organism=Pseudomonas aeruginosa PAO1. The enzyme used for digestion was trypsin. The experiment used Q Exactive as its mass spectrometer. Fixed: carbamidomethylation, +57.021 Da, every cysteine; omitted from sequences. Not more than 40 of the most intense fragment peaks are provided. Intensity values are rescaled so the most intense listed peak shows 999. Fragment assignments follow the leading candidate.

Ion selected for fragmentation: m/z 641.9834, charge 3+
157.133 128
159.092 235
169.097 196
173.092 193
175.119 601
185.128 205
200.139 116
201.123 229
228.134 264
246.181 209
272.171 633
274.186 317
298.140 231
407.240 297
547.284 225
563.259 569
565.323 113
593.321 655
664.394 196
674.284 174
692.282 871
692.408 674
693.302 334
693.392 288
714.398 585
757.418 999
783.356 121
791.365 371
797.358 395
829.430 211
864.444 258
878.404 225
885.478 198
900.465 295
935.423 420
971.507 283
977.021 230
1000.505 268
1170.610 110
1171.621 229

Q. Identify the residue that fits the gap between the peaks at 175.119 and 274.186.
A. The residue matching the gap of 99.067 is valine (V), residue mass 99.068.

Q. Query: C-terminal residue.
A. That is arginine (R).

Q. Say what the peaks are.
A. W immonium (159.092), y1 (175.119), y2 (274.186), internal PAE (298.140), b4 (407.240), y4 (563.259), a5 (565.323), b5 (593.321), y5-H2O (674.284), y6 (791.365), y7 (878.404), y8 (935.423), b9-H2O (971.507)

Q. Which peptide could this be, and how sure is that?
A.
#1 GVIHWVPAEGSVECEVR 99%
Likely interfering peptide: ISLAADPVEEIK/2 at m/z 642.85, with b2 (201.123), y6 (714.398), y7 (829.430), y8 (900.465), y11 (1171.621)